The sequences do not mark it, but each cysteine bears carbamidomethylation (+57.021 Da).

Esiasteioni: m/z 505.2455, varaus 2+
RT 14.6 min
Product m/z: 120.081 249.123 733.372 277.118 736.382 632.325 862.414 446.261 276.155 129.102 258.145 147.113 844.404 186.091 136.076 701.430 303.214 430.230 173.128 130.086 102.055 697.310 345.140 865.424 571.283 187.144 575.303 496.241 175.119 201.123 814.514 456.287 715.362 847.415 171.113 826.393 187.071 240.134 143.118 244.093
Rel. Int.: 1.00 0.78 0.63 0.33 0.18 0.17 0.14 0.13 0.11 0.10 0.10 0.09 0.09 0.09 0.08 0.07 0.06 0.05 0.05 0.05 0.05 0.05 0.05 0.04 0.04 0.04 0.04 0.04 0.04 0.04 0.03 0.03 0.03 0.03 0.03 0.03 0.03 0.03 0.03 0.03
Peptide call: FETGEGLEK (medium, 75%) or FETGEGIEK (very low, 25%)
Leucine and isoleucine cannot be told apart here.
Precursor neutral mass: 1008.476 Da
Fragment assignments under the best match:
E immonium 102.055
F immonium 120.081
y(1)-18 129.102
y(1)-17 130.086
internal GL-28 143.118
y(1) 147.113
internal GL 171.113
internal GE 187.071
internal GEG 244.093
a(2) 249.123
y(2)-18 258.145
y(2) 276.155
b(2) 277.118
internal TGEG 345.140
y(4) 446.261
parent-18^2+ 496.241
y(5) 575.303
y(6) 632.325
y(7)-18 715.362
y(7) 733.372
y(8)-18 844.404
y(8) 862.414

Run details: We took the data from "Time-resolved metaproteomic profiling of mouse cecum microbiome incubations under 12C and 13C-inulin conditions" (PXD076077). The proteins underwent trypsin digestion. Peptides were fragmented with HCD and the spectra were recorded on Orbitrap Fusion.